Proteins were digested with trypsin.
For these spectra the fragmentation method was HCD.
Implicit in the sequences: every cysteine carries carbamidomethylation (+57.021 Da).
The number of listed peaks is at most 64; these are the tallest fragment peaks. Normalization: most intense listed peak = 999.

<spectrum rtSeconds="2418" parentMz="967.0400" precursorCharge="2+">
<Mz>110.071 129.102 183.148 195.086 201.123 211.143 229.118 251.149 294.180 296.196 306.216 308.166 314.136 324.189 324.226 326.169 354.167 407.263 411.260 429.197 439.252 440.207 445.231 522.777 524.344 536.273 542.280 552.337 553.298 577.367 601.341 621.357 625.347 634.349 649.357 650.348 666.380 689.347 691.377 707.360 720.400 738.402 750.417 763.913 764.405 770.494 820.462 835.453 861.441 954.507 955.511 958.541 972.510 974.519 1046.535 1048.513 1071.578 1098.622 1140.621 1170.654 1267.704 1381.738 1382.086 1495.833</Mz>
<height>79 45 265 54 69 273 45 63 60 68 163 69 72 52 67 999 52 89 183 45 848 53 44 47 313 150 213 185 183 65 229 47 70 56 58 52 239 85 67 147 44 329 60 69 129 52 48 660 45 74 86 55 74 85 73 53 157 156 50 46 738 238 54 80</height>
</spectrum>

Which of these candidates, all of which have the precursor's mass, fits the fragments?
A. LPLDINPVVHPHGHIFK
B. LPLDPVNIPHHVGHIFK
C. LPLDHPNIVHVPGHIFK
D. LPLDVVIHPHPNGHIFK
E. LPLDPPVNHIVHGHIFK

A (LPLDINPVVHPHGHIFK). Number of matched b and y ions: 20 for A, 10 for B, 8 for C, 9 for D and 9 for E.

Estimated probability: 99%
Labelled peaks: 326.169 -> internal-PLD; 439.252 -> b4; 1267.704 -> y11; 835.453 -> y7; 738.402 -> y6; 524.344 -> a5; 211.143 -> b2; 183.148 -> a2; 666.380 -> b6; 1381.738 -> y12; 601.341 -> y5; 542.280 -> internal-PHGHI; 552.337 -> b5; 411.260 -> a4; 553.298 -> internal-PLDIN; 306.216 -> b3-H2O; 1071.578 -> y9; 1098.622 -> b10; 407.263 -> y3; 689.347 -> internal-PHGHIF; 110.071 -> Imm-H; 972.510 -> y8; 763.913 -> b14++; 201.123 -> internal-LD-CO; 296.196 -> internal-PVV; 324.226 -> b3; 691.377 -> y12++; 251.149 -> internal-HI; 294.180 -> y2; 649.357 -> b6-NH3; 634.349 -> y11++; 195.086 -> internal-HG; 650.348 -> internal-PLDINP; 820.462 -> b15++; 1170.654 -> y10; 429.197 -> internal-HPHG; 229.118 -> internal-LD; 129.102 -> y1-H2O; 445.231 -> internal-HGHI